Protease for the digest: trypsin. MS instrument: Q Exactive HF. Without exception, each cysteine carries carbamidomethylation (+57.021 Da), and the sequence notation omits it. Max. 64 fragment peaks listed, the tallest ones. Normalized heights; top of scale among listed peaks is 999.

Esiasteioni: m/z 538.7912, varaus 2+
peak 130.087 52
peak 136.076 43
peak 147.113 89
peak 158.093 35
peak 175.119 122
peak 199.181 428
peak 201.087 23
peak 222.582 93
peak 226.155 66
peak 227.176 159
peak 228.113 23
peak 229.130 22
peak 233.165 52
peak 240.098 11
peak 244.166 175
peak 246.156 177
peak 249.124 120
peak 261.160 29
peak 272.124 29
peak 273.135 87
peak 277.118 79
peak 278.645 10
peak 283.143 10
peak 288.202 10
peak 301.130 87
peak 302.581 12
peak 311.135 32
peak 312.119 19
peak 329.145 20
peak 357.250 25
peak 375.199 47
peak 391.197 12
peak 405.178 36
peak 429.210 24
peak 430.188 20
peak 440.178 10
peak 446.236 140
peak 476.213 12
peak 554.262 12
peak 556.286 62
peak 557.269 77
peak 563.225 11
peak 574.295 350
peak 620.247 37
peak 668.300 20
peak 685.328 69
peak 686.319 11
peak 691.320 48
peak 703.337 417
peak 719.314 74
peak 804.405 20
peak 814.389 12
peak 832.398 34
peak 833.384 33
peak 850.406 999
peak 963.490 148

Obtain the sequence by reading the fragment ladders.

The precursor ion (m/z 538.7912, charge 2+) has a neutral mass of 1075.568 Da.

Take water plus a proton (19.018) as the start and read the y series from the C-terminus:
y1 175.119: +156.101 = R
y2 246.156: +71.037 = A
y3 375.199: +129.043 = E
y4 446.236: +71.037 = A
y5 574.295: +128.059 = Q
y6 703.337: +129.042 = E
y7 850.406: +147.069 = F
y8 963.490: +113.084 = L/I
Step from the final y ion to the whole peptide (MH+): 113.09 = L/I

The spectrum is assigned to LLFEQAEAR, calculated mass 1075.566 Da. These steps cannot tell L from I.

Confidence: very high
Identified fragments:
ion	m/z
y1-NH3	158.09
y1	175.12
a2	199.18
int. AE	201.09
b2	227.18
y2-NH3	229.13
int. LF-CO	233.17
y2	246.16
int. FE-CO	249.12
int. LF	261.16
int. AEA	272.12
int. FE	277.12
y5-H2O 2+	278.65
int. EQA-H2O	311.14
int. EQA	329.15
y3	375.20
int. FEQ	405.18
y4-NH3	429.21
y4	446.24
int. FEQA	476.21
y5-H2O	556.29
y5-NH3	557.27
y5	574.30
y6-H2O	685.33
y6	703.34
y7-H2O	832.40
y7-NH3	833.38
y7	850.41
y8	963.49